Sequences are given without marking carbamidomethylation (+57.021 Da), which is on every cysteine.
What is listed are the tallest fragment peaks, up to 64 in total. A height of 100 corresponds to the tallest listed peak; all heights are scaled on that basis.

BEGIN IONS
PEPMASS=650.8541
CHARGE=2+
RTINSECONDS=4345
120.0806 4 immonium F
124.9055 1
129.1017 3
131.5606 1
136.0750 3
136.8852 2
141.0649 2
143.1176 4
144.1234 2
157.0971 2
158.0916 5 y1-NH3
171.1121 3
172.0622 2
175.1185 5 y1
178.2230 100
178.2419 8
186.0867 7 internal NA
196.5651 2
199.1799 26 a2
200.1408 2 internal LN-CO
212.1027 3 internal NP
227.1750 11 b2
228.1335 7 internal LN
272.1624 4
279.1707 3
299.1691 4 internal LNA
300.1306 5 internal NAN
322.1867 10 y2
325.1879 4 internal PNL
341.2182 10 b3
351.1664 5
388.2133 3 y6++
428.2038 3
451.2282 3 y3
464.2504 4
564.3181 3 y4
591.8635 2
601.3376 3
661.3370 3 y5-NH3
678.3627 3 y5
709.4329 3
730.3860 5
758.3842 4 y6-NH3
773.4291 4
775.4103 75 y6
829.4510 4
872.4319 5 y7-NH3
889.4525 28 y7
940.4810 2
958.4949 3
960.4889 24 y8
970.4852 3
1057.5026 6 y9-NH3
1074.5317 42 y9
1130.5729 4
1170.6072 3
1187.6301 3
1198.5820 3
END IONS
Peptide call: LLNANPNLEFR
Estimated confidence: 99%
Formula: C58H93N17O17 | Calculated monoisotopic mass: 1299.6935 Da | Mass error: +0.1 ppm | Bonds covered: 9 of 10 | Protein: Ubinuclein-2 (UBN2, F4I700) | Location: 70-80 | Observed mass: 1299.694 Da

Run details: This one is from Arabidopsis thaliana. Experimental condition: strain: Col-0; method: IP-MS, 140 min gradient, Orbitrap. Cleaved with trypsin. Fragmentation was done with HCD.